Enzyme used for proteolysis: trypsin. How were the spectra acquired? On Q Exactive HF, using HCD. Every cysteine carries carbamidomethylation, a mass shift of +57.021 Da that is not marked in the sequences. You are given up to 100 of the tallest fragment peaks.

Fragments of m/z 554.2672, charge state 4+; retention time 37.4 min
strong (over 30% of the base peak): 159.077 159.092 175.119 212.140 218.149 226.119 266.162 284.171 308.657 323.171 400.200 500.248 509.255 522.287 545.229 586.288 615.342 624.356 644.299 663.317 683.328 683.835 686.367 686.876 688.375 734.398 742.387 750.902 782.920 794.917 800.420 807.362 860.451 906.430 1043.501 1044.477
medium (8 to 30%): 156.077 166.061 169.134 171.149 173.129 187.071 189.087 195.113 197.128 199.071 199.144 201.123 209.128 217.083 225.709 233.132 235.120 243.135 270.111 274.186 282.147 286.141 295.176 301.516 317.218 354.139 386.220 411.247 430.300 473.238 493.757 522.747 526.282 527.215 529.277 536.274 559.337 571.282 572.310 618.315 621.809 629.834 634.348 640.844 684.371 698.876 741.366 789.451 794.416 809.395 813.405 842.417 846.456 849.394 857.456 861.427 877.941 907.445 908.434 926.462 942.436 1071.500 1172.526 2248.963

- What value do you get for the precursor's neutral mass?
  Multiplying (m/z − 1.00728) by 4 gives a neutral mass of 2213.040 Da.

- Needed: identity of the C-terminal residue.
  It is lysine (K).

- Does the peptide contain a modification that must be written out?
  None to report.

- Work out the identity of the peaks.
  284.171: y2
500.248: y4
663.317: y5
849.394: y6
586.288: y9++
545.229: b5
644.299: b6
807.362: b7
906.430: b8
1043.501: b9
683.328: b12++
908.434: b15++
266.162: y2-H2O
156.077: b3-H2O++
527.215: b5-H2O
323.171: PPQ internal
354.139: TDH internal
400.200: YVH internal
509.255: PPQW internal
159.092: W immonium
683.835: b12++ iso1

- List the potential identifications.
  1. DGRDTVYVHPPQWYTDHK: high